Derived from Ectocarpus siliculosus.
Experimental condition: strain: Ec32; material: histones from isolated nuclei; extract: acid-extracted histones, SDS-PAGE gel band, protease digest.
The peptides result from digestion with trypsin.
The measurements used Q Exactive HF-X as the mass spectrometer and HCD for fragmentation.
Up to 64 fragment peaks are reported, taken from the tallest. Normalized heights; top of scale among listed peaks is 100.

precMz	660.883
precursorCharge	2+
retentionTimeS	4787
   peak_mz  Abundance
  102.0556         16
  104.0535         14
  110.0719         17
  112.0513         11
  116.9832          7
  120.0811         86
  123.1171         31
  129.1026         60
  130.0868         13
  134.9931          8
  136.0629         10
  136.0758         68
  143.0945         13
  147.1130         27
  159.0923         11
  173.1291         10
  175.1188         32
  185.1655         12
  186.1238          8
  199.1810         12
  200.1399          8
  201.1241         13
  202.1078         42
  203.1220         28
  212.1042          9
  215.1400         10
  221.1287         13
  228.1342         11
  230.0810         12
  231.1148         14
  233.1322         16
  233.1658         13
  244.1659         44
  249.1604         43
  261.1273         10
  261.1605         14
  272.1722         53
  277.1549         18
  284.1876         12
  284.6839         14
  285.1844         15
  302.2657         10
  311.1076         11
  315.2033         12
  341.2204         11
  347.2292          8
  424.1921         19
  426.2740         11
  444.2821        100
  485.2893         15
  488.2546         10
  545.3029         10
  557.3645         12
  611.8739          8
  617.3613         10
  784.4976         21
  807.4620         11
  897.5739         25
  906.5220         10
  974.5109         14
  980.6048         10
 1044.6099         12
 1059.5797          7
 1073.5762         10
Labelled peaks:
ion	m/z
y4	444.28
imm(Y)	136.08
y1-H2O	129.10
a2	249.16
y1	147.11
y8	897.57
y7	784.50
b3	424.19
b2	277.15
imm(M)	104.05
y1-NH3	130.09
y5	557.36
y9	1044.61
y4-H2O	426.27
INL internal	341.22
M[+15.9949]INL internal	488.25
y3	347.23
Call: LYM[+15.9949]INLIPSLK
Match confidence: 99%
Calculated mass: 1319.7523 Da
Intensity explained: 38%
Backbone bonds with an ion: 7 of 10
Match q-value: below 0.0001
Source protein: U2 small nuclear ribonucleoprotein A (RU2A, D8LSC4)
Residues: 132-142
Observed mass: 1319.751 Da
Order not shown by the fragments: L1-Y2, N5-L6, S9-L10